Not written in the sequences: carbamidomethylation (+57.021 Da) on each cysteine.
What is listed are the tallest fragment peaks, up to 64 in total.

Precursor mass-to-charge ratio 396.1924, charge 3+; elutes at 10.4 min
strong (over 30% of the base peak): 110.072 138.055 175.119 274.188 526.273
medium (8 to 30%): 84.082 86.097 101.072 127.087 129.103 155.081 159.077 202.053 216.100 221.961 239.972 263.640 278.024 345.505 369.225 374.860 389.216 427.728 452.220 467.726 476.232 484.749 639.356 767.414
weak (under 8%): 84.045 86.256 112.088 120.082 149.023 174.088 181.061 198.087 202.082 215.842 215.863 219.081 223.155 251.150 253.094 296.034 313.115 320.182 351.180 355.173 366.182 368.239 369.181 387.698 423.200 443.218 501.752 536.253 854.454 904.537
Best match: AM[Oxidation]NSQLHDVR (prob. 99%)
PTMs: oxidation on M2 | Elemental formula: C47H79N17O17S | Monoisotopic mass: 1185.5561 Da | Precursor error: -0.6 ppm | Organism: Frankia alni | Residues whose order the peaks leave open: A1-M2
Peak assignments:
175.119,y1
274.188,y2
389.216,y3
526.273,y4
263.640,y4(2+)
639.356,y5
320.182,y5(2+)
767.414,y6
854.454,y7
427.728,y7(2+)
484.749,y8(2+)
219.081,b2
476.232,y8-NH3(2+)
155.081,b2-CH4SO
374.860,precursor-CH4SO(3+)
174.088,int. NS-CO
198.087,int. SQ-H2O
202.082,int. NS
216.100,int. SQ
223.155,int. LH-CO
251.150,int. LH
253.094,int. HD
84.045,Q-NH3 immonium
86.097,L/I immonium
101.072,Q immonium
110.072,H immonium
112.088,R-NH3 immonium

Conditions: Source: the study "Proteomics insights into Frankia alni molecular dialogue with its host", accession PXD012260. The origin of the sample is Frankia alni ACN14a. Recorded for this sample: strain: ACN14a. Cleavage enzyme: trypsin. Instrument of acquisition: Q Exactive.